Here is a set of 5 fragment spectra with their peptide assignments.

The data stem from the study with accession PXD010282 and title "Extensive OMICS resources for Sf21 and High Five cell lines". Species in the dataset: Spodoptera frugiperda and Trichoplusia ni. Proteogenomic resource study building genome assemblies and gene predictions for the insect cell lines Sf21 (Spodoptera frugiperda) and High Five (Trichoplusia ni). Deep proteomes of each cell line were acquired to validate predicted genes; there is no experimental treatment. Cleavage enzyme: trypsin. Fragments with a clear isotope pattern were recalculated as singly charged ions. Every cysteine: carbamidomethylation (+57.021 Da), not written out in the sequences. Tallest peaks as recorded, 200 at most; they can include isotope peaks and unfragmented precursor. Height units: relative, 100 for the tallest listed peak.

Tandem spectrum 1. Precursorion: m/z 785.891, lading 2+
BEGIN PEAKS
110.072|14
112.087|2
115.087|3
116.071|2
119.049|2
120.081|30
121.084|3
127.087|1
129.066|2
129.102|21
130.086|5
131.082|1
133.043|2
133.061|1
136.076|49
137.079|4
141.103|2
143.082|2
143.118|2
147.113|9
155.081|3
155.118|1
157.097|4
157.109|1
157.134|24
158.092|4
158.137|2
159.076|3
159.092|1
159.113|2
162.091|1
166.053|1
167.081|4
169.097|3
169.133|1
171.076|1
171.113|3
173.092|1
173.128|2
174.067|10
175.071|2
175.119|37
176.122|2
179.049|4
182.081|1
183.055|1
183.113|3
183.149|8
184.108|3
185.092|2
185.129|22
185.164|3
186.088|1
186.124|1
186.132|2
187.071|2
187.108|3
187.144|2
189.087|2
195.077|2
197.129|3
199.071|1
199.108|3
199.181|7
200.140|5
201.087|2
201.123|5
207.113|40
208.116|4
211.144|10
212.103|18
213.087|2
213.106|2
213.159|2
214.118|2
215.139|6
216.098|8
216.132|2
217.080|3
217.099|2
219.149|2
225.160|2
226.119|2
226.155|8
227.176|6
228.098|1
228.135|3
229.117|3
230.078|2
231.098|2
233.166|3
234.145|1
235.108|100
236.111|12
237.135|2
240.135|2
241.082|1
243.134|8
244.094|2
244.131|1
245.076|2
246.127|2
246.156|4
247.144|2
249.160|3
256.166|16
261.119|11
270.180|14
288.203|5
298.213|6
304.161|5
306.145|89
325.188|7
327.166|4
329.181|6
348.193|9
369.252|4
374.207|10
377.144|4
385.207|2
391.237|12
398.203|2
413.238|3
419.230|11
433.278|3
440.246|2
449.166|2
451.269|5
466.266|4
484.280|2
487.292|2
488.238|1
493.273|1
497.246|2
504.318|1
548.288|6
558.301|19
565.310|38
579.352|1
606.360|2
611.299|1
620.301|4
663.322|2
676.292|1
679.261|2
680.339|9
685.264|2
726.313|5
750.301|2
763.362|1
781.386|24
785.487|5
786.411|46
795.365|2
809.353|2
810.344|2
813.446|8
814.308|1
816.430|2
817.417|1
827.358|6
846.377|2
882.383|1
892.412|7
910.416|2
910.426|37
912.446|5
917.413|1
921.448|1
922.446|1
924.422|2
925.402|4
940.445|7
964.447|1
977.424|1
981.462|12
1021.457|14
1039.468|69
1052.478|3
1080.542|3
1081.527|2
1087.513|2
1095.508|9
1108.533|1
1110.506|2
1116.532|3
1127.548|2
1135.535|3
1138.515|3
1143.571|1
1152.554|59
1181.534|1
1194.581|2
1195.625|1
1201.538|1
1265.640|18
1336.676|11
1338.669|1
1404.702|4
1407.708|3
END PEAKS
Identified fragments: 175.119 [y1+ +R], 288.203 [y2+ +I], 451.269 [y3+ +Y], 565.310 [y4+ +N], 680.339 [y5+ +D], 781.386 [y6+ +T], 910.426 [y7+ +E], 1039.468 [y8+ +E], 1152.554 [y9+ +L], 1265.640 [y10+ +L], 1336.676 [y11+ +A], 1407.708 [y12+ +A], 235.108 [b2+ +YA], 306.145 [b3+ +A], 419.230 [b4+ +L], 157.109 [y1-H2O+], 158.092 [y1-NH3+], 548.288 [y4-NH3+], 892.412 [y7-H2O+], 1021.457 [y8-H2O+], 1135.535 [y9-NH3+], 217.099 [b2-H2O+], 207.113 [a2+], 391.237 [a4+], 115.087 [internal-AA-CO], 143.082 [internal-AA], 157.134 [internal-AL-CO], 185.129 [internal-AL], 189.087 [internal-TD-CO], 199.071 [internal-TD-H2O], 199.181 [internal-LL-CO], 213.087 [internal-ET-H2O], 215.139 [internal-LE-CO], 217.080 [internal-TD], 227.176 [internal-LL], 230.078 [internal-DN], 231.098 [internal-ET], 243.134 [internal-LE], 256.166 [internal-AAL], 298.213 [internal-ALL], 369.252 [internal-AALL], 112.087 [imm(R-NH3)], 136.076 [imm(Y)], 137.079 [imm(Y) isotope], 158.137 [internal-AL-CO isotope], 176.122 [y1+ isotope], 208.116 [a2+ isotope], 236.111 [b2+ isotope]
Match: YAALLEETDNYIR
Probability: 99%
Formula: C70H107N17O24
Share of listed intensity explained: 58%
Cleavages seen: 12 of 12
Neutral mass: 1569.767 Da

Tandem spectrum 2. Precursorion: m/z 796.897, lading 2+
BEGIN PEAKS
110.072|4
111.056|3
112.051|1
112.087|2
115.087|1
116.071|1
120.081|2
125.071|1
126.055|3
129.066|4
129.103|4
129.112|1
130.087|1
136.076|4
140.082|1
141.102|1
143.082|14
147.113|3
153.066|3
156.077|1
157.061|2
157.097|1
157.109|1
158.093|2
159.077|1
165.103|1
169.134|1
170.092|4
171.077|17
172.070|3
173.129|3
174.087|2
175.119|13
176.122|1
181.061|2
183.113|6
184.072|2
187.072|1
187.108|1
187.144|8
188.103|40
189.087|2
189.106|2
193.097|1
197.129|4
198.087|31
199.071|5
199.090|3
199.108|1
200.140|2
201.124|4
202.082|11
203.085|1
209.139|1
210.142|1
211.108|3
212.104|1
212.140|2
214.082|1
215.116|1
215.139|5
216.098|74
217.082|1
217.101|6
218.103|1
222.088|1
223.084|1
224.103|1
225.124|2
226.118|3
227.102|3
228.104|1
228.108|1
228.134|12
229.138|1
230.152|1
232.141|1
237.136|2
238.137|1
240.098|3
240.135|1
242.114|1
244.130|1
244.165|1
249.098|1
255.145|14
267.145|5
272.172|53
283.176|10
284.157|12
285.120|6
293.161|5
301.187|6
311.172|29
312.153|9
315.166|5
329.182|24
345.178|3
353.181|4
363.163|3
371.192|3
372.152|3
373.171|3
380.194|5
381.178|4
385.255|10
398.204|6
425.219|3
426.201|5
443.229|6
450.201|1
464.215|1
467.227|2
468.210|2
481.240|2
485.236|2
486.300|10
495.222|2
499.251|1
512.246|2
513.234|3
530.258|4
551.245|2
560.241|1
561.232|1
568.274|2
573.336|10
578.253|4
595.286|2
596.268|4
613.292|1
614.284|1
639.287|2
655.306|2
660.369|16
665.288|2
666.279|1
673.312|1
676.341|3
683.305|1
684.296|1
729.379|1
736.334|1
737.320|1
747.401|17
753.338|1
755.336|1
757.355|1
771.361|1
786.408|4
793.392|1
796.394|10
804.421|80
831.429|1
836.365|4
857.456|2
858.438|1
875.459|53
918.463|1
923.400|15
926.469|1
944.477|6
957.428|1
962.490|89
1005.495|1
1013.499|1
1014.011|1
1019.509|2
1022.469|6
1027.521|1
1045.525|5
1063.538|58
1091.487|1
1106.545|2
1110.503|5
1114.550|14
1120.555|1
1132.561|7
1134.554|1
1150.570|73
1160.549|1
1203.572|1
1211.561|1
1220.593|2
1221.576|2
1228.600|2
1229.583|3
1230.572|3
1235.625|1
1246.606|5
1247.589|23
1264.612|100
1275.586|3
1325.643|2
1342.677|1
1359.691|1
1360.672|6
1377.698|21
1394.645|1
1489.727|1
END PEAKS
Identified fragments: 175.119 [y1+ +R], 272.172 [y2+ +P], 385.255 [y3+ +L], 486.300 [y4+ +T], 573.336 [y5+ +S], 660.369 [y6+ +S], 747.401 [y7+ +S], 804.421 [y8+ +G], 875.459 [y9+ +A], 962.490 [y10+ +S], 1063.538 [y11+ +T], 1150.570 [y12+ +S], 1264.612 [y13+ +N], 1377.698 [y14+ +L], 216.098 [b2+ +NT], 329.182 [b3+ +L], 443.229 [b4+ +N], 530.258 [b5+ +S], 157.109 [y1-H2O+], 158.093 [y1-NH3+], 255.145 [y2-NH3+], 786.408 [y8-H2O+], 857.456 [y9-H2O+], 858.438 [y9-NH3+], 944.477 [y10-H2O+], 1045.525 [y11-H2O+], 1132.561 [y12-H2O+], 1246.606 [y13-H2O+], 1247.589 [y13-NH3+], 1359.691 [y14-H2O+], 1360.672 [y14-NH3+], 198.087 [b2-H2O+], 199.071 [b2-NH3+], 311.172 [b3-H2O+], 312.153 [b3-NH3+], 425.219 [b4-H2O+], 426.201 [b4-NH3+], 512.246 [b5-H2O+], 513.234 [b5-NH3+], 613.292 [b6-H2O+], 614.284 [b6-NH3+], 771.361 [b8-H2O+], 188.103 [a2+], 301.187 [a3+], 129.066 [internal-AG], 159.077 [internal-SA], 171.077 [internal-ST-H2O], 174.087 [internal-NS-CO], 184.072 [internal-NS-H2O], 187.144 [internal-TL-CO], 189.087 [internal-ST], 197.129 [internal-TL-H2O], 200.140 [internal-LN-CO], 202.082 [internal-NS], 215.139 [internal-TL], 228.134 [internal-LN], 315.166 [internal-LNS], 112.087 [imm(R-NH3)], 129.112 [imm(R)], 176.122 [y1+ isotope], 189.106 [a2+ isotope], 199.090 [b2-H2O+ isotope], 203.085 [internal-NS isotope], 217.101 [b2+ isotope], 218.103 [b2+ 2nd isotope], 229.138 [internal-LN isotope]
Match: NTLNSTSAGSSSTLPR
Probability: 99%
Formula: C63H109N21O27
Share of listed intensity explained: 76%
Cleavages seen: 14 of 15
Neutral mass: 1591.779 Da

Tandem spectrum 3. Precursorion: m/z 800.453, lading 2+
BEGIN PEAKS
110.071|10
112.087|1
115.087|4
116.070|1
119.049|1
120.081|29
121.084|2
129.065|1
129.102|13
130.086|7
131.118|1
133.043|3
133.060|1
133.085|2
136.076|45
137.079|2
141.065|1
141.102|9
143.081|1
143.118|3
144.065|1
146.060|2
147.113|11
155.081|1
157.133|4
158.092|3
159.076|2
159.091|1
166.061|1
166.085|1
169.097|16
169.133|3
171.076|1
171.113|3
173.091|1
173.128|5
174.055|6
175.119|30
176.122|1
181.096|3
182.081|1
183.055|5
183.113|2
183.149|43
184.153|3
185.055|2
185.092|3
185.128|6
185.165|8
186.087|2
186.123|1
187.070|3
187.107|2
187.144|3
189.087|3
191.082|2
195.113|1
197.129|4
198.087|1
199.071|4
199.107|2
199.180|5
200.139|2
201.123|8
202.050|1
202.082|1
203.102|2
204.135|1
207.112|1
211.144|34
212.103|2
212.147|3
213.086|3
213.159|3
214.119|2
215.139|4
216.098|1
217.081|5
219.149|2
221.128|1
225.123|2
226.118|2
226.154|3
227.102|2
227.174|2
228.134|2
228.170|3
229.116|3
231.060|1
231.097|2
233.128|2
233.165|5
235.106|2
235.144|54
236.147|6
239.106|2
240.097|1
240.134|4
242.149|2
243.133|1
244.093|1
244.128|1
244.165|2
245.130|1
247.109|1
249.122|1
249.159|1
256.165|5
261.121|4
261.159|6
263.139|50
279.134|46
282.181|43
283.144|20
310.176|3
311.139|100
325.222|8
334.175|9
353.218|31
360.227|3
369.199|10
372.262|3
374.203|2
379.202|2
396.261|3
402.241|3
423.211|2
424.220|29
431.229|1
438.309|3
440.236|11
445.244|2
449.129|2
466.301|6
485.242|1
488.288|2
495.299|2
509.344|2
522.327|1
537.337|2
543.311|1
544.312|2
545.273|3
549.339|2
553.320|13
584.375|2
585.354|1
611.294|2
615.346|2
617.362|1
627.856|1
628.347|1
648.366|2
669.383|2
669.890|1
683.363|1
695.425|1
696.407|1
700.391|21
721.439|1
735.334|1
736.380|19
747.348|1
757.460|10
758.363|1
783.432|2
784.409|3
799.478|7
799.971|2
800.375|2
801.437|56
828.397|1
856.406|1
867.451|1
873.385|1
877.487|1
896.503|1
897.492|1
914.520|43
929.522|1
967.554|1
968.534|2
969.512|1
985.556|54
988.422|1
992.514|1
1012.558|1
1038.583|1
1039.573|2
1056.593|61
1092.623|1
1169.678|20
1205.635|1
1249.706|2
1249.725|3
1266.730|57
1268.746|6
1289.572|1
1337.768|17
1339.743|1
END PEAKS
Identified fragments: 175.119 [y1+ +R], 369.199 [y3+ +GH], 440.236 [y4+ +A], 553.320 [y5+ +L], 700.391 [y6+ +F], 914.520 [y8+ +LT], 985.556 [y9+ +A], 1056.593 [y10+ +A], 1169.678 [y11+ +L], 1266.730 [y12+ +P], 1337.768 [y13+ +A], 669.383 [y13++], 263.139 [b2+ +YV], 334.175 [b3+ +A], 431.229 [b4+ +P], 544.312 [b5+ +L], 615.346 [b6+ +A], 158.092 [y1-NH3+], 423.211 [y4-NH3+], 683.363 [y6-NH3+], 783.432 [y7-H2O+], 784.409 [y7-NH3+], 896.503 [y8-H2O+], 897.492 [y8-NH3+], 967.554 [y9-H2O+], 968.534 [y9-NH3+], 1038.583 [y10-H2O+], 1039.573 [y10-NH3+], 1249.706 [y12-NH3+], 245.130 [b2-H2O+], 235.144 [a2+], 115.087 [internal-AA-CO], 129.065 [internal-AG], 141.102 [internal-AP-CO], 143.081 [internal-AA], 143.118 [internal-VA-CO], 157.133 [internal-LA-CO], 169.097 [internal-AP], 171.113 [internal-VA], 183.149 [internal-PL-CO], 185.128 [internal-LA], 187.144 [internal-LT-CO], 197.129 [internal-LT-H2O], 211.144 [internal-PL], 215.139 [internal-LT], 221.128 [internal-TF-CO], 233.165 [internal-FL-CO], 242.149 [internal-LAG], 249.122 [internal-TF], 256.165 [internal-LAA], 261.159 [internal-FL], 282.181 [internal-APL], 353.218 [internal-APLA], 466.301 [internal-PLAAL], 110.071 [imm(H)], 112.087 [imm(R-NH3)], 120.081 [imm(F)], 136.076 [imm(Y)], 121.084 [imm(F) isotope], 137.079 [imm(Y) isotope], 176.122 [y1+ isotope], 184.153 [internal-PL-CO isotope], 212.147 [internal-PL isotope], 236.147 [a2+ isotope], 669.890 [y13++ isotope]
Match: YVAPLAALTFLAGHR
Probability: 99%
Formula: C76H118N20O18
Share of listed intensity explained: 59%
Cleavages seen: 11 of 14
Neutral mass: 1598.891 Da

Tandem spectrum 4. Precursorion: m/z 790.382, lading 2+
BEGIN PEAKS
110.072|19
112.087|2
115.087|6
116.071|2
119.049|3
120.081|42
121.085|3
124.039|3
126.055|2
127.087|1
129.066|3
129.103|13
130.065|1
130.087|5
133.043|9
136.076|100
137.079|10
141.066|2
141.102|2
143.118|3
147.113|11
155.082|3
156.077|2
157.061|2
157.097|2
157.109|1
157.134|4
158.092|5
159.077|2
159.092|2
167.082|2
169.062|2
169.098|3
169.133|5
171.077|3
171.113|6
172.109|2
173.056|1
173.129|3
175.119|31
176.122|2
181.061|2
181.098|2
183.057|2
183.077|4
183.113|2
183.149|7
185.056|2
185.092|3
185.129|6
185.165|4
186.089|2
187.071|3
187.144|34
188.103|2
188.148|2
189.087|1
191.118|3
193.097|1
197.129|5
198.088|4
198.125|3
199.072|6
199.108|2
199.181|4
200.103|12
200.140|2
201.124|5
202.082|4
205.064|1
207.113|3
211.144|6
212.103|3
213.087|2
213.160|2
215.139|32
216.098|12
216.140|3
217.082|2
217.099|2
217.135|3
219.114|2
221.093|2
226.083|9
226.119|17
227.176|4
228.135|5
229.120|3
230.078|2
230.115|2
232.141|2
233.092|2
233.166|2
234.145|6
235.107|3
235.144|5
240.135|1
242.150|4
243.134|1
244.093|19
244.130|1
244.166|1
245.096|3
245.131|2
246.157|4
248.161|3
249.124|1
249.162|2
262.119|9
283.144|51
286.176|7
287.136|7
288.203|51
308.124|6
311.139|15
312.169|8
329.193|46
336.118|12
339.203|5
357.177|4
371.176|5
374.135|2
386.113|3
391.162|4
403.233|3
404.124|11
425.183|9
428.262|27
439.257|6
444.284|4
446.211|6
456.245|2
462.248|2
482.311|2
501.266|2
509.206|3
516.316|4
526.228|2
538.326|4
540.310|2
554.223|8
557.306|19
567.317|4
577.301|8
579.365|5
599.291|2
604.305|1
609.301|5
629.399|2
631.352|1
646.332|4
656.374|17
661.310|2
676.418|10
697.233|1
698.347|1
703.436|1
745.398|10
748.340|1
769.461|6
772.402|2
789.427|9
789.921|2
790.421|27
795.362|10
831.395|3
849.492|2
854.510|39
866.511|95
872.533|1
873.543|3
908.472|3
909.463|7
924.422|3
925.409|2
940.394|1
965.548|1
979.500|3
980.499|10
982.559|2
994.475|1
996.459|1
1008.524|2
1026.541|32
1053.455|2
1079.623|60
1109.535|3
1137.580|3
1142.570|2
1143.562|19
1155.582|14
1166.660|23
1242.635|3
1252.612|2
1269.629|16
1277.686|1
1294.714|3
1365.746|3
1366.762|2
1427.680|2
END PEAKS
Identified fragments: 175.119 [y1+ +R], 232.141 [y2+ +G], 329.193 [y3+ +P], 428.262 [y4+ +V], 557.306 [y5+ +E], 656.374 [y6+ +V], 769.461 [y7+ +I], 866.511 [y8+ +P], 1026.541 [y9+ +C], 1155.582 [y10+ +E], 1269.629 [y11+ +N], 311.139 [b2+ +YF], 425.183 [b3+ +N], 554.223 [b4+ +E], 157.109 [y1-H2O+], 158.092 [y1-NH3+], 312.169 [y3-NH3+], 849.492 [y8-NH3+], 1008.524 [y9-H2O+], 1137.580 [y10-H2O+], 1252.612 [y11-NH3+], 697.233 [b5-NH3+], 283.144 [a2+], 526.228 [a4+], 127.087 [internal-PG-CO], 155.082 [internal-PG], 169.133 [internal-VP-CO], 183.149 [internal-PI-CO], 185.165 [internal-IV-CO], 197.129 [internal-VP], 201.124 [internal-VE-CO], 211.144 [internal-PI], 213.160 [internal-IV], 216.098 [internal-NE-CO], 226.083 [internal-NE-H2O], 229.120 [internal-VE], 244.093 [internal-NE], 262.119 [internal-FN], 371.176 [internal-CPI], 386.113 [internal-NEC-H2O], 391.162 [internal-FNE], 404.124 [internal-NEC], 439.257 [internal-PIVE], 538.326 [internal-PIVEV], 112.087 [imm(R-NH3)], 120.081 [imm(F)], 133.043 [imm(C(cam))], 136.076 [imm(Y)], 121.085 [imm(F) isotope], 137.079 [imm(Y) isotope], 176.122 [y1+ isotope], 217.099 [internal-NE-CO isotope], 245.096 [internal-NE isotope]
Match: YFNECPIVEVPGR
Probability: 99%
Formula: C71H106N18O21S
Share of listed intensity explained: 48%
Cleavages seen: 11 of 12
Neutral mass: 1578.749 Da

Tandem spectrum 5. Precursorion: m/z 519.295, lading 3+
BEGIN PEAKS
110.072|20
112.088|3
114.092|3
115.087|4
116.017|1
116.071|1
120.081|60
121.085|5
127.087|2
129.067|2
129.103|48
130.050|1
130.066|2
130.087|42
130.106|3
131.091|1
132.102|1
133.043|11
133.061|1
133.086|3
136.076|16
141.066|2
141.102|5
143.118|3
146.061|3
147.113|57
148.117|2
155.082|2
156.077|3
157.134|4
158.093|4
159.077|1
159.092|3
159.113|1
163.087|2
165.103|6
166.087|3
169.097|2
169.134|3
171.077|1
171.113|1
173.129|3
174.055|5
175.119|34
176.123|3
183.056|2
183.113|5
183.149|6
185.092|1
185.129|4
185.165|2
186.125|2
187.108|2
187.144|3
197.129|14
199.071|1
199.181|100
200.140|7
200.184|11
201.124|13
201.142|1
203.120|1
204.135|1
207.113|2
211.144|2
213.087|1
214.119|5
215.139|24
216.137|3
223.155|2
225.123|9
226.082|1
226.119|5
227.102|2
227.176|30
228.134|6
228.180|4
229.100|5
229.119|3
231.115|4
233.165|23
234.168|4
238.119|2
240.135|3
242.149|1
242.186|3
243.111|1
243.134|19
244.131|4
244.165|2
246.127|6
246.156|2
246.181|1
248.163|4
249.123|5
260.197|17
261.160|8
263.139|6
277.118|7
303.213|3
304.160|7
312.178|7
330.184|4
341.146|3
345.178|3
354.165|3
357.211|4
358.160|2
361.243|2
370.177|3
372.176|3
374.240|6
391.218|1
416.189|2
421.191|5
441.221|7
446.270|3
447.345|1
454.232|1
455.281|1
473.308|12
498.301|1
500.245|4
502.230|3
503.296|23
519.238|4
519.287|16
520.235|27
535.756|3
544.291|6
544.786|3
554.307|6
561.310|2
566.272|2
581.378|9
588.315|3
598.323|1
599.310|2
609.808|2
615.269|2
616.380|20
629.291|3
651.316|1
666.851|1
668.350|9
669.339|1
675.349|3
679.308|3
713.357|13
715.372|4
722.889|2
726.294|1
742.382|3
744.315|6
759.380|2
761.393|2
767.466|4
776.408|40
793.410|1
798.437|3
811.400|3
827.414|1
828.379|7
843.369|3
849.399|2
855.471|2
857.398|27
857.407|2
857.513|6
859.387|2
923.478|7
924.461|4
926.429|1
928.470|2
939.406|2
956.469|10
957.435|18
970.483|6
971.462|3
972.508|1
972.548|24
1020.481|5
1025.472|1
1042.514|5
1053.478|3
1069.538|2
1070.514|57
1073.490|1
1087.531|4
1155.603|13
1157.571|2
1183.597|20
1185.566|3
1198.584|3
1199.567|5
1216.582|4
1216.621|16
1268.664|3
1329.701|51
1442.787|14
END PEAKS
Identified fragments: 147.113 [y1+ +K], 260.197 [y2+ +I], 374.240 [y3+ +N], 473.308 [y4+ +V], 857.513 [y7+ +RID], 972.548 [y8+ +D], 544.291 [y9++ +D], 1216.621 [y10+ +E], 1329.701 [y11+ +L], 1442.787 [y12+ +L], 227.176 [b2+ +LL], 129.103 [y1-H2O+], 130.087 [y1-NH3+], 242.186 [y2-H2O+], 357.211 [y3-NH3+], 199.181 [a2+], 358.160 [internal-LED], 500.245 [internal-DDRI], 112.088 [imm(R-NH3)], 131.091 [y1-NH3+ isotope], 148.117 [y1+ isotope], 200.184 [a2+ isotope], 228.180 [b2+ isotope]
Match: LLLEDDRIDVNIK
Probability: 99%
Formula: C68H118N18O23
Share of listed intensity explained: 32%
Cleavages seen: 10 of 12
Neutral mass: 1554.863 Da